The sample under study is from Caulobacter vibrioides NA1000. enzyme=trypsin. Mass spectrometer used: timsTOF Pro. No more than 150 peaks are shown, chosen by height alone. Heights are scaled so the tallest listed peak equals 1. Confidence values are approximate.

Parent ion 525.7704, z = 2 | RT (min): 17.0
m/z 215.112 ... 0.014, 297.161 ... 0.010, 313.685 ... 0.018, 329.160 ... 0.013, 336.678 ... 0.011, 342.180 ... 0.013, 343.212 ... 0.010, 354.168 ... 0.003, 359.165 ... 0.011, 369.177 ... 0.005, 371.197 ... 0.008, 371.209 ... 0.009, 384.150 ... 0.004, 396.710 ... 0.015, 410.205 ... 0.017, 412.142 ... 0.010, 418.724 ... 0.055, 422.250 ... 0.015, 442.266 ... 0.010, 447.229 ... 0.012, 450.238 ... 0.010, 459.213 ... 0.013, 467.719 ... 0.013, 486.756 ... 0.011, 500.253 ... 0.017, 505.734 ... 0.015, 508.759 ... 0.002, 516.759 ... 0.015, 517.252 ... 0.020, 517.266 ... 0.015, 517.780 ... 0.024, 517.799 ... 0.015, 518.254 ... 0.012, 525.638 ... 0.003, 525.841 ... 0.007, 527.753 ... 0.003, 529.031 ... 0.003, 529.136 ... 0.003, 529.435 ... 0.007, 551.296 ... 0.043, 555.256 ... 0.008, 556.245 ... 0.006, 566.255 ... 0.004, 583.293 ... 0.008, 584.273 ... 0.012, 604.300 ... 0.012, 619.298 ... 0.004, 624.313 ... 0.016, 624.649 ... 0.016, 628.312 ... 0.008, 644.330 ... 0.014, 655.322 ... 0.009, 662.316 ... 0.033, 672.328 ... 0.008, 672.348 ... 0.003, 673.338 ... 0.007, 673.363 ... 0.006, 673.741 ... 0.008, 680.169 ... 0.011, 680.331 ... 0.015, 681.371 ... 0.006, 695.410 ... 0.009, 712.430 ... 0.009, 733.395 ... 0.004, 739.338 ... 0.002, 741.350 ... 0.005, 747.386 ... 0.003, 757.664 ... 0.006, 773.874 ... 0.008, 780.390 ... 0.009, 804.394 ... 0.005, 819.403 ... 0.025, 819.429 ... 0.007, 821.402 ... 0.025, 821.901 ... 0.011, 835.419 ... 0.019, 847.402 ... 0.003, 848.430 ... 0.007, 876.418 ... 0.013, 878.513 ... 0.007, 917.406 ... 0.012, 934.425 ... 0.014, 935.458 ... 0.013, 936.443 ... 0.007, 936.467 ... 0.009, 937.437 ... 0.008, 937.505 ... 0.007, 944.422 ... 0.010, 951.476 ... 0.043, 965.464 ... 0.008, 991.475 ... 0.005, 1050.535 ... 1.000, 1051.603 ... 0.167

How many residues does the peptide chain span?
Its length is 9 residues.

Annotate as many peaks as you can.
- y5+, 551.296
- y6+, 680.331
- y7++, 418.724
- y8+, 951.476
- b3+, 371.209
- b4+, 500.253
- b6+, 672.328
- b7+, 819.403
- b7++, 410.205
- b8+, 876.418
- y2-NH3+, 215.112
- y6-H2O+, 662.316
- y8-NH3+, 934.425
- y8-NH3++, 467.719
- b5-H2O+, 583.293
- b5-NH3+, 584.273
- a3+, 343.212
- a8+, 848.430
- parent-H2O++, 516.759
- parent-NH3++, 517.252
- parent+, 1050.535

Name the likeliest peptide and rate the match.
VDRETAFGR 0.99